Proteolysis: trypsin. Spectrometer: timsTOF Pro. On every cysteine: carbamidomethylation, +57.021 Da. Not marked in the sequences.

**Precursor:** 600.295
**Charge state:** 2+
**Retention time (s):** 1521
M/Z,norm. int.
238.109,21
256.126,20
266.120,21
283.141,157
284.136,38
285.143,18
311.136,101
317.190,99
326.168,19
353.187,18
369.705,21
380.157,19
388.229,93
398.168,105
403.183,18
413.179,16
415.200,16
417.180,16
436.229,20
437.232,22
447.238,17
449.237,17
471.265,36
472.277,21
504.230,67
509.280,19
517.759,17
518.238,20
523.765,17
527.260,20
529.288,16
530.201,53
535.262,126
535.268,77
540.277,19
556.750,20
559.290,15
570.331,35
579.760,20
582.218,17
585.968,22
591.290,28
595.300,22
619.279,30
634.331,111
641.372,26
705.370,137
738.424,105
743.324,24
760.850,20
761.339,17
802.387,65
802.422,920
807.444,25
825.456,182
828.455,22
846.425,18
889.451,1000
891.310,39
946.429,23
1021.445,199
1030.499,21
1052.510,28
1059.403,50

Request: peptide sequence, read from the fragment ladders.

The neutral mass calculated from the precursor m/z 600.295 and charge 2+ is 1198.575 Da.

y series, C-terminal residue first, counted from water plus a proton (19.018):
y? 317.190: +298.172 = a stretch of undetermined residues
y? 388.229: +71.039 = A
y? 535.268: +147.039 = M(+15.99)
y? 634.331: +99.063 = V
y? 705.370: +71.039 = A
y? 802.422: +97.052 = P
y? 889.451: +87.029 = S
y? 1052.510: +163.059 = Y
From: last y ion; to: whole peptide (MH+); difference: 147.07 = F

Series: b; read from: N-terminus; start: a proton (1.007):
b2 311.136: +310.129 = possibly F + Y (order not shown)
b3 398.168: +87.032 = S

Combined: FYSPAVM[Oxidation]A<298.172>. These steps give only the mass of each gap.

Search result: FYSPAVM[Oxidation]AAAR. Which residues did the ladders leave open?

298.172 = AAR (calculated 298.175)
Calculated mass 1198.580 Da; observed 1198.575 Da.

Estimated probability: 99%
Interpreted peaks:
y3 317.190
y4 388.229
y5 535.268
y6 634.331
y7 705.370
y7^2 353.187
y8 802.422
y9 889.451
y10 1052.510
b2 311.136
b3 398.168
y5-64 471.265
y5-17 518.238
y6-64 570.331
y7-64 641.372
y8-64 738.424
y9-64 825.456
y9-18^2 436.229
y10-18^2 517.759
b3-18 380.157
a2 283.141
p-18^2 591.290
int. SPA 256.126
int. PAVM[Oxidation] 415.200